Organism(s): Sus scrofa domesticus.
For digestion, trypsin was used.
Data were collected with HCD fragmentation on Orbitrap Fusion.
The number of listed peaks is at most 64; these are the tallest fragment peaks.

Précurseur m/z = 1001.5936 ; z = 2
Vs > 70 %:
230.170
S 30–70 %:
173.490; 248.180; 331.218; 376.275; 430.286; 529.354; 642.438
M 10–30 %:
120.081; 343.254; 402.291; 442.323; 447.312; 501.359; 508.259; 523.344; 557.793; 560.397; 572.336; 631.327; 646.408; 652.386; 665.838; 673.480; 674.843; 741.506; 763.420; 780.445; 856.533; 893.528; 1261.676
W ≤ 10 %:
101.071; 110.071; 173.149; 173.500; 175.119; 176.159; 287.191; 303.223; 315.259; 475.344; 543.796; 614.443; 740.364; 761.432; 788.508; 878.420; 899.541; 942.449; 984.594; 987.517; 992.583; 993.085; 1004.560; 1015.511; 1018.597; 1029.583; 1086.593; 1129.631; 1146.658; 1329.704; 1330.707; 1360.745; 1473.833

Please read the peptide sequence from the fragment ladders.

From precursor m/z 1001.5936 and charge 2+, the neutral mass comes to 2001.173 Da.

From a start of water plus a proton (19.018), the y ions read from the C-terminal end:
y1 376.275: +357.257 = K(+229.16)
y2 447.312: +71.037 = A
y3 560.397: +113.085 = L/I
y4 673.480: +113.083 = L/I
y5 788.508: +115.028 = D
y7 1018.597: +230.089 = a gap (could be E + T, or M + V, in either order)
y8 1146.658: +128.061 = Q
y9 1261.676: +115.018 = D
y10 1360.745: +99.069 = V
y11 1473.833: +113.088 = L/I
From the final y ion to the full peptide (MH+): 528.35 = a gap, not read here

Start at 1.007 (a proton) and follow the b series from the N-terminus:
b1 331.218: +330.211 = T with the terminal +229.16
b2 430.286: +99.068 = V
b3 529.354: +99.068 = V
b4 642.438: +113.084 = L/I
b5 741.506: +99.068 = V
b6 856.533: +115.027 = D
b7 984.594: +128.061 = Q
b(n) 1329.704: +345.110 = a gap, not read here

So far the sequence reads (tmt)-TVVLVDQ[230.089 Da]DLLAK(tmt), with masses in place of the unread parts. L stands for leucine or isoleucine, which have the same mass.

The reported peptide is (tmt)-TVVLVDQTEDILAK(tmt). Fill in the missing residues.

- TE: calculated 230.090, observed 230.089
The peptide's calculated mass is 2001.176 Da.

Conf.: 99%
Matched peaks: 376.275: y1 | 447.312: y2 | 560.397: y3 | 673.480: y4 | 788.508: y5 | 1018.597: y7 | 1146.658: y8 | 1261.676: y9 | 1360.745: y10 | 1473.833: y11 | 331.218: b1 | 430.286: b2 | 529.354: b3 | 642.438: b4 | 741.506: b5 | 856.533: b6 | 984.594: b7 | 1329.704: b10 | 899.541: y6-H2O | 1129.631: y8-NH3 | 303.223: a1 | 402.291: a2 | 501.359: a3 | 614.443: a4 | 992.583: precursor-H2O++ | 993.085: precursor-NH3++ | 101.071: imm(Q) | 230.170: whole tag | 1330.707: b10 M+1